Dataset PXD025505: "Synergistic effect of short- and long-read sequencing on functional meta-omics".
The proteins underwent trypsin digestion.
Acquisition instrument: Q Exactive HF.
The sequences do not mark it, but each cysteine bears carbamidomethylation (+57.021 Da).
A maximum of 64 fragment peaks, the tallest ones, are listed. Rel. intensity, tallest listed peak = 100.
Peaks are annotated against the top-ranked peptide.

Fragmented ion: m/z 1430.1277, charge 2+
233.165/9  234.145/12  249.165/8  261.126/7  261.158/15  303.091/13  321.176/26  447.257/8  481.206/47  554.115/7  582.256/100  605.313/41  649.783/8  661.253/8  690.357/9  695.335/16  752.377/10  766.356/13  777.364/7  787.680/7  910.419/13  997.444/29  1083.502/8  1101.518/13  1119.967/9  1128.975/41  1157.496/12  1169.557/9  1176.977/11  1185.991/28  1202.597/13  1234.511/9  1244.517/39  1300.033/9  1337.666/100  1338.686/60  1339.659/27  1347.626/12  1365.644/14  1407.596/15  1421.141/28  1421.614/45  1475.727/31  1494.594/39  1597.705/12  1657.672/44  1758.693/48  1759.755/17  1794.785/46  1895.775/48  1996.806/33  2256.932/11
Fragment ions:
233.17 a2
234.15 y2
261.16 b2
321.18 y3
481.21 y4
582.26 y5
695.34 y6
910.42 y9
997.44 y10
1083.50 b9-H2O
1101.52 b9
1119.97 y20-H2O++
1128.98 y20++
1157.50 y11
1176.98 y21-H2O++
1185.99 y21++
1202.60 b10
1234.51 y22-H2O++
1244.52 y12
1300.03 y23++
1347.63 b11-H2O
1365.64 b11
1407.60 y13
1421.14 parent-H2O++
1421.61 parent-NH3++
1494.59 y14
1597.71 b13-H2O
1657.67 y15
1758.69 y16
1895.78 y17
1996.81 y18
2256.93 y20
Top candidate: FLLDNPYTHTYSYSCSGSAITCSSK 99%
Chemical formula: C124H183N31O43S2 | Matched intensity: 65% | Bonds covered: 18 of 24